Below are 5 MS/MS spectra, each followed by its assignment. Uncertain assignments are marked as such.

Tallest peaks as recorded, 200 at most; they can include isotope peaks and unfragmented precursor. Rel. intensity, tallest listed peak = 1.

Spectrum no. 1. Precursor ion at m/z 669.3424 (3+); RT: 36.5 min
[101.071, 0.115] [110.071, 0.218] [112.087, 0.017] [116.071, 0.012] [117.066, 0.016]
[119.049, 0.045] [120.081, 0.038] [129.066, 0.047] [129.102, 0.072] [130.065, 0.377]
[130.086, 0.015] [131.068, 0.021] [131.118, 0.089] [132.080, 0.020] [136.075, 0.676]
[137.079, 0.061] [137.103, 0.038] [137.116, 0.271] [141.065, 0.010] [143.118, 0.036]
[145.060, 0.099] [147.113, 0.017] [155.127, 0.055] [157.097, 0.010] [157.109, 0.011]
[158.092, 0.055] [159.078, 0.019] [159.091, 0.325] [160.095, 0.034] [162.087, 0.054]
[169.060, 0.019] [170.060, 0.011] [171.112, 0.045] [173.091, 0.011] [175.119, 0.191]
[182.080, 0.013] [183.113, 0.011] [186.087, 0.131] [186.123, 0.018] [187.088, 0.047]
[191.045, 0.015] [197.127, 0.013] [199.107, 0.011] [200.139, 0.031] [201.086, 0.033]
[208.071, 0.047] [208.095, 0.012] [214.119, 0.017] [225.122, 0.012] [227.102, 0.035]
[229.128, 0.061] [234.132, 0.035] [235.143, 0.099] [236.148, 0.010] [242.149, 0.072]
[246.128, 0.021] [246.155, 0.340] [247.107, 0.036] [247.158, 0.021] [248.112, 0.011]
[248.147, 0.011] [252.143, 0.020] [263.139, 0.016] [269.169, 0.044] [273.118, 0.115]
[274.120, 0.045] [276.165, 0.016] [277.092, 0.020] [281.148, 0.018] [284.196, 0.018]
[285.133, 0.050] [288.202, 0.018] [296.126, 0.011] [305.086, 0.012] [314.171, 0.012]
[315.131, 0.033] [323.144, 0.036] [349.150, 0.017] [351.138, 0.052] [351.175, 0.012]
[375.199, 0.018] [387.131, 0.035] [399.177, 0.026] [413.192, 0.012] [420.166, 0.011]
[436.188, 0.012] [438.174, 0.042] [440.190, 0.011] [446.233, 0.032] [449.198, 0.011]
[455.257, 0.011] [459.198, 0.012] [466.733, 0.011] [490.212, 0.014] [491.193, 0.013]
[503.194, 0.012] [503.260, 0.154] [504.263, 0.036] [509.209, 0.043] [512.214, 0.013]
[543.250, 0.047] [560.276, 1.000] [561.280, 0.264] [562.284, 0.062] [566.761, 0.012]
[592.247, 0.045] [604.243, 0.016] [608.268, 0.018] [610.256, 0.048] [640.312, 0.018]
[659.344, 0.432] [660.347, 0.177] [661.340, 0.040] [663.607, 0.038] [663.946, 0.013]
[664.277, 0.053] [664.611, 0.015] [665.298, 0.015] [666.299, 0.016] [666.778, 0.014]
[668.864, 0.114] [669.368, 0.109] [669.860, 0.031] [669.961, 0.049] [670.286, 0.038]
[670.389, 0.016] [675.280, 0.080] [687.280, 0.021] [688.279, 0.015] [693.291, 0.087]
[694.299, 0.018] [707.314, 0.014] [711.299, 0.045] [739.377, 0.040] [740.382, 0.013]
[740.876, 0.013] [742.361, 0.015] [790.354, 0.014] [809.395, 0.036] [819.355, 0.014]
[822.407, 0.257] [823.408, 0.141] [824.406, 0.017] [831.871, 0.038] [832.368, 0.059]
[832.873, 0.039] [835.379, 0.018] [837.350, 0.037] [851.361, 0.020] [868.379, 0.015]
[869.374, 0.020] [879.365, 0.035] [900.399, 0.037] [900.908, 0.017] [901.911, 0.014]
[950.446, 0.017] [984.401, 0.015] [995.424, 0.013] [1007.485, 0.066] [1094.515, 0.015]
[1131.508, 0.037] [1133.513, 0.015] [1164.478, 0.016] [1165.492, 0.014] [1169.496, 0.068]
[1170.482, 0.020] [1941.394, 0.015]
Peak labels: 101.071 = imm(Q) | 110.071 = imm(H) | 120.081 = imm(F) | 136.075 = imm(Y) | 137.079 = imm(Y) M+1 | 137.116 = y1-H2O | 155.127 = y1 | 225.122 = b2-NH3 | 242.149 = b2 | 252.143 = y4++ | 269.169 = y2 | 503.260 = y4 | 504.263 = y4 M+1 | 640.312 = b5 | 739.377 = b6 | 740.382 = b6 M+1 | 740.876 = y12++ | 809.395 = y13++ | 1131.508 = y9
Proposed sequence: LQFHNVK[+8.0142]PEC[+57.0215]LEAYNK[+8.0142]
Confidence: 50%
Other contenders: other - 50%
Observed mass: 2005.005 Da

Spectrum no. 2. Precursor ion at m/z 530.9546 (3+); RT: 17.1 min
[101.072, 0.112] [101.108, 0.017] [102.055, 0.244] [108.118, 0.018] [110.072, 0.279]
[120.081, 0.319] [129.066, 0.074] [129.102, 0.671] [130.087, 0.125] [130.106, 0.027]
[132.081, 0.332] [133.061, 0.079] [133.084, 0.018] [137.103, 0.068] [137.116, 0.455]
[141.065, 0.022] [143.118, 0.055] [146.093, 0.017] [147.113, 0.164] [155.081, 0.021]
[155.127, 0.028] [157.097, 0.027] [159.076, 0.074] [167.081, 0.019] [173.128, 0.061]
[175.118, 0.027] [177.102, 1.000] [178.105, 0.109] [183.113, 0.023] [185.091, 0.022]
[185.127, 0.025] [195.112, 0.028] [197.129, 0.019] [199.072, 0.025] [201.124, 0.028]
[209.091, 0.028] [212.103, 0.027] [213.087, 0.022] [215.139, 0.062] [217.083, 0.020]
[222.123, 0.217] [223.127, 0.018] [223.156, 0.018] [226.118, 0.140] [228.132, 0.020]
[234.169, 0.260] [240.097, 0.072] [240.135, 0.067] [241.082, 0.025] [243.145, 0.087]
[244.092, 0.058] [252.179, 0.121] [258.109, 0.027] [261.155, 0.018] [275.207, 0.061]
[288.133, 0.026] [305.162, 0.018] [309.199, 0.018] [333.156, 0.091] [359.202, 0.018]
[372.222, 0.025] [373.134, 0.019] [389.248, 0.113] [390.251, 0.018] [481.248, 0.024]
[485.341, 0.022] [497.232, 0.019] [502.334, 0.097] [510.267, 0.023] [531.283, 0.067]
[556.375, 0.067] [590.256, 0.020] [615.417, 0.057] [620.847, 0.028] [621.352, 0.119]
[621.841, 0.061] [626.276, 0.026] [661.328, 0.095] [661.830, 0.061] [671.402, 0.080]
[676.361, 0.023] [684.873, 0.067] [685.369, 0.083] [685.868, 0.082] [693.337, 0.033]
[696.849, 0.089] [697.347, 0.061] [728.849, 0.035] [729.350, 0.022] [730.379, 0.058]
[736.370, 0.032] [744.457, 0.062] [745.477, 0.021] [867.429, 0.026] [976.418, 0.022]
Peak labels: 101.072 = imm(Q) | 101.108 = imm(K) | 102.055 = imm(E) | 120.081 = imm(F) | 129.102 = y1-H2O | 130.087 = y1-NH3 | 130.106 = y1-H2O M+1 | 147.113 = y1 | 177.102 = a1 | 178.105 = a1 M+1 | 275.207 = y2 | 305.162 = a2 | 333.156 = b2 | 372.222 = y3-NH3 | 389.248 = y3 | 390.251 = y3 M+1 | 502.334 = y4 | 590.256 = b4 | 615.417 = y5 | 620.847 = y10-H2O++ | 684.873 = y11-H2O++ | 685.369 = y11-NH3++ | 685.868 = y11-NH3++ M+1 | 744.457 = y6
Proposed sequence: [+57.0215]-FQQEKEELINKK
Confidence: 75%
Other contenders: other - 25%
Observed mass: 1589.842 Da

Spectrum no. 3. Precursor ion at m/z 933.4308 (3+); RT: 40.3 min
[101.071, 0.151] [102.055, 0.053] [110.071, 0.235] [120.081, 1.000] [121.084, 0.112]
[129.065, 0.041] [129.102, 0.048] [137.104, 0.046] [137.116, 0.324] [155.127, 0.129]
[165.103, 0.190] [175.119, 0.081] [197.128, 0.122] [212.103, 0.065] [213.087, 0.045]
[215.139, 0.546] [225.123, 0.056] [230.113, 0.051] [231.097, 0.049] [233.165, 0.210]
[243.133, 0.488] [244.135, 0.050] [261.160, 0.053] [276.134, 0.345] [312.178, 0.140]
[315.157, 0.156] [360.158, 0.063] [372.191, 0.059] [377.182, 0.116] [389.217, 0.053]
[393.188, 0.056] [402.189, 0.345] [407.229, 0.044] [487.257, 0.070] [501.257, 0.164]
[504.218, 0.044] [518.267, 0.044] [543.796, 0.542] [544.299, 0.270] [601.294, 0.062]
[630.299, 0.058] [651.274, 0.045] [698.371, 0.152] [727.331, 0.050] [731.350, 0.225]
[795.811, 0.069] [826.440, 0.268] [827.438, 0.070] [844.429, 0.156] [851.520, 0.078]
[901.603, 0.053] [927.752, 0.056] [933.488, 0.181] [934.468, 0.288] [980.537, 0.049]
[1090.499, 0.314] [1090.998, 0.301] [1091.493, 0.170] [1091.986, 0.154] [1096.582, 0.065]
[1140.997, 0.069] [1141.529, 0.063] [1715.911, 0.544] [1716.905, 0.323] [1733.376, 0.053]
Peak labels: 101.071 = imm(Q) | 102.055 = a1 | 110.071 = imm(H) | 120.081 = imm(F) | 121.084 = imm(F) M+1 | 137.116 = y1-H2O | 155.127 = y1 | 212.103 = internal-QT-H2O | 213.087 = internal-TE-H2O | 215.139 = a2 | 225.123 = b2-H2O | 230.113 = internal-QT | 231.097 = internal-TE | 233.165 = internal-LF-CO | 243.133 = b2 | 244.135 = b2 M+1 | 261.160 = internal-LF | 276.134 = internal-FQ | 315.157 = y2 | 372.191 = b3-H2O | 377.182 = internal-FQT | 389.217 = internal-LFQ | 393.188 = internal-TPGH | 402.189 = y3 | 501.257 = y4 | 518.267 = b4 | 601.294 = b5-H2O | 630.299 = y5 | 651.274 = internal-PGHTEE | 731.350 = y6 | 844.429 = y7 | 927.752 = prec-NH3+++ | 980.537 = y8 | 1090.499 = y19++ | 1090.998 = y19++ M+1 | 1091.493 = y19++ M+2 | 1091.986 = y19++ M+3
Proposed sequence: ELFQTPGHTEESMTDDK[+8.0142]ITEVSC[+57.0215]K[+8.0142]
Confidence: 90%
Mods: a heavy SILAC label on K17, carbamidomethylation on C23 and a heavy SILAC label on K24
Calculated monoisotopic mass: 2797.2757 Da
Precursor mass error: -1.8 ppm
Intensity explained: 62%
Observed mass: 2797.271 Da

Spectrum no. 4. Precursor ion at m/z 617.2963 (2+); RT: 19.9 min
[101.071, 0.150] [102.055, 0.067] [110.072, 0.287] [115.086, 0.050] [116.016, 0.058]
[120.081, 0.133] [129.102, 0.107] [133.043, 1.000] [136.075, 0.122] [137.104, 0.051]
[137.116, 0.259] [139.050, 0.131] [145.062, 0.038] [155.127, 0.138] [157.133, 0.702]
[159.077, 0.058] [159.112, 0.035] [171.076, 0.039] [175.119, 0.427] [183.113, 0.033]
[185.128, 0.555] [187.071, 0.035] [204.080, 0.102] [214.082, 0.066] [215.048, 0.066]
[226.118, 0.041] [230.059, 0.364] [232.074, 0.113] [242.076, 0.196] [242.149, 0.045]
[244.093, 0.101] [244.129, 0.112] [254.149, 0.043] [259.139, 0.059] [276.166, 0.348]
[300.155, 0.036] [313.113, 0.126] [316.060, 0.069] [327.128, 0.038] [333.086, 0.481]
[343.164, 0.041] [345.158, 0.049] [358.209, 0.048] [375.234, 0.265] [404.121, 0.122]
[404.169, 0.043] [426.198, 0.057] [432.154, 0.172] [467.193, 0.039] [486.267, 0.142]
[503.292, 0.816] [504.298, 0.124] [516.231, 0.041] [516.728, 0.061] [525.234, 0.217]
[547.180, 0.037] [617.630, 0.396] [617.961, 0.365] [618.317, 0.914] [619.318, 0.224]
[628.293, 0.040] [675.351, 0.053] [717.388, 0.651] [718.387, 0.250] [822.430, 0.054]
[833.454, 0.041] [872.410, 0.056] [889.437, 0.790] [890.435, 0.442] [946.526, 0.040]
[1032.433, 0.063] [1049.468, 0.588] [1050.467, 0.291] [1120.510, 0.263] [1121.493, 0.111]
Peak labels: 101.071 = imm(Q) | 133.043 = imm(C(cam)) | 157.133 = a2 | 175.119 = y1 | 185.128 = b2 | 204.080 = internal-AC[+57.0215]-CO | 232.074 = internal-AC[+57.0215] | 244.093 = internal-DQ | 259.139 = y2-NH3 | 276.166 = y2 | 333.086 = internal-C[+57.0215]D[+57.0215] | 345.158 = b3 | 358.209 = y3-NH3 | 375.234 = y3 | 404.121 = internal-AC[+57.0215]D[+57.0215] | 432.154 = internal-C[+57.0215]D[+57.0215]V | 486.267 = y4-NH3 | 503.292 = y4 | 504.298 = y4 M+1 | 516.231 = y8-H2O++ | 516.728 = y8-NH3++ | 525.234 = y8++ | 547.180 = internal-C[+57.0215]D[+57.0215]VD | 717.388 = y6 | 718.387 = y6 M+1 | 872.410 = y7-NH3 | 889.437 = y7 | 890.435 = y7 M+1 | 1032.433 = y8-NH3 | 1049.468 = y8 | 1050.467 = y8 M+1 | 1120.510 = y9
Proposed sequence: LAC[+57.0215]D[+57.0215]VDQVTR
Confidence: 75%
Other contenders: other - 25%
Observed mass: 1232.578 Da

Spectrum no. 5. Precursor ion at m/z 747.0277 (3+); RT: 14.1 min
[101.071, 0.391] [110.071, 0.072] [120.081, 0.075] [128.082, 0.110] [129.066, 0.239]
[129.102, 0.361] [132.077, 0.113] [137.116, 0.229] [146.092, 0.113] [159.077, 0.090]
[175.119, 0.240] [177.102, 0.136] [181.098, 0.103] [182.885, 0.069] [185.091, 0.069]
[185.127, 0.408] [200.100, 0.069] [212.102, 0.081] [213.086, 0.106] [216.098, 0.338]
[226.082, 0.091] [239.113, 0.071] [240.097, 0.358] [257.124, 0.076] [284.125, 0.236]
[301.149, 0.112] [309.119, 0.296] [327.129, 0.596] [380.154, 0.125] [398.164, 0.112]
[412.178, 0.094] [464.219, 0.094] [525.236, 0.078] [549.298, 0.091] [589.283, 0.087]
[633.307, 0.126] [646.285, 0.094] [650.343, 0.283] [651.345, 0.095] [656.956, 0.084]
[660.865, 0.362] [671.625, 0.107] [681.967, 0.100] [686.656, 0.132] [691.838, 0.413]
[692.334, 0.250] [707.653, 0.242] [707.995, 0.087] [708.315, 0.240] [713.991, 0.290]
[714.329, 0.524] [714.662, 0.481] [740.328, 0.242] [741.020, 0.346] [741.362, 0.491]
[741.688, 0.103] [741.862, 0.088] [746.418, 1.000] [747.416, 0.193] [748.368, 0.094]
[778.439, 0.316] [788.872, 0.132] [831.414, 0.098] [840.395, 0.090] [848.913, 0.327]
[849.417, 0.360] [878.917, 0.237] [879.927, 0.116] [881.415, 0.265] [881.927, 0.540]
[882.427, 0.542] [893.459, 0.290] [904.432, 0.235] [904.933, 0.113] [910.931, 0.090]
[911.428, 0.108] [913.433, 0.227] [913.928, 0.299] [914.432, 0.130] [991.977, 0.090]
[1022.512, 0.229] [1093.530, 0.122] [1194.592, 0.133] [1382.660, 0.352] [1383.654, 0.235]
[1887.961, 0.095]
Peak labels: 101.071 = a1 | 159.077 = internal-SA | 175.119 = y1 | 200.100 = internal-AQ | 216.098 = internal-QS | 239.113 = b2-H2O | 240.097 = b2-NH3 | 257.124 = b2 | 327.129 = b3-NH3 | 398.164 = b4-NH3 | 525.236 = b5-H2O | 549.298 = y5 | 589.283 = y11-NH3++ | 633.307 = y6-NH3 | 650.343 = y6 | 651.345 = y6 M+1 | 691.838 = y13++ | 692.334 = y13++ M+1 | 740.328 = b7-H2O | 741.020 = prec-H2O+++ | 778.439 = y7 | 840.395 = b8-NH3 | 848.913 = y16++ | 849.417 = y16++ M+1 | 893.459 = y8 | 904.432 = y17-NH3++ | 904.933 = y17-NH3++ M+1 | 991.977 = y19++ | 1022.512 = y9 | 1093.530 = y10 | 1194.592 = y11 | 1382.660 = y13 | 1383.654 = y13 M+1
Proposed sequence: QQSAQSQVSTTAEN[+0.9840]KTTTTAR
Confidence: 99%
Mods: deamidation on N14
Calculated monoisotopic mass: 2238.0724 Da
Precursor mass error: -5.0 ppm
Intensity explained: 40%
Observed mass: 2238.061 Da

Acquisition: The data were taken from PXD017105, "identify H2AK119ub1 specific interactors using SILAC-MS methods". Sample origin: Homo sapiens. Recorded for this sample: strain: HEK293T; material: nuclear extract pull-down; extract: mononucleosome pull-down, in-gel digest; bait: H2AK119ub1 mononucleosome and unmodified H2A mononucleosome mixed. Proteins were digested with trypsin. How were the spectra acquired? On Q Exactive, using HCD.